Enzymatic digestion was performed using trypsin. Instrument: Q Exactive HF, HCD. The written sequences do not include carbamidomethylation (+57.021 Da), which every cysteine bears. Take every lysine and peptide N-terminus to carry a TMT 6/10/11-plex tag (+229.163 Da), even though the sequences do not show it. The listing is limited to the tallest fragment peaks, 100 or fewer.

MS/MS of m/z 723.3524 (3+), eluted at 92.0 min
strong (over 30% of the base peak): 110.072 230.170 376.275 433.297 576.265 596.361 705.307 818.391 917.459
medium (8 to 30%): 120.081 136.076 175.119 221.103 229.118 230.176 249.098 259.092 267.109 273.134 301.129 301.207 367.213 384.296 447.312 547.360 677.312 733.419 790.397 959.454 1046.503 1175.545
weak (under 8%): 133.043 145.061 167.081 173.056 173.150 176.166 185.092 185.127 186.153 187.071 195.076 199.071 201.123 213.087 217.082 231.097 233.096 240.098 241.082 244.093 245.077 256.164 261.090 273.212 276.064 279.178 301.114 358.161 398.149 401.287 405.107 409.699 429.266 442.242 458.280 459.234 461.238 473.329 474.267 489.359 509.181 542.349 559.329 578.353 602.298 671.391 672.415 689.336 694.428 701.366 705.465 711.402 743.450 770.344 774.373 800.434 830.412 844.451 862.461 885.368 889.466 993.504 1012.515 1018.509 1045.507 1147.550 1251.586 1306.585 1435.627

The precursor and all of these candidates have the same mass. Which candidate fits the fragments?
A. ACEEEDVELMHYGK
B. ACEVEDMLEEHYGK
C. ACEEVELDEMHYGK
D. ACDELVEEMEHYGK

The answer is D.

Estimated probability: 0.99
Peak labels: Imm-H = 110.07; Imm-C(cam) = 133.04; Imm-Y = 136.08; internal-VE-CO = 201.12; internal-DE-CO = 217.08; internal-VE = 229.12; tag ion = 230.17; internal-EE-CO = 231.10; internal-EM-CO = 233.10; internal-EE-H2O = 241.08; internal-DE = 245.08; internal-EH-H2O = 249.10; internal-EE = 259.09; internal-EM = 261.09; internal-EH = 267.11; internal-HY-CO = 273.13; a1 = 273.21; internal-CD = 276.06; internal-HY = 301.13; b1 = 301.21; internal-DEL = 358.16; y4++ = 367.21; y1 = 376.28; internal-MEH = 398.15; internal-CDE = 405.11; y2 = 433.30; b2 = 461.24; b3 = 576.27; y3-H2O = 578.35; y3 = 596.36; a4 = 677.31; b4 = 705.31; y4 = 733.42; a5 = 790.40; b5 = 818.39; y5-H2O = 844.45; y5 = 862.46; a6 = 889.47; b6 = 917.46; y6 = 993.50; a7 = 1018.51; b7 = 1046.50; a8 = 1147.55; b8 = 1175.55; y8 = 1251.59; b9 = 1306.59; b10 = 1435.63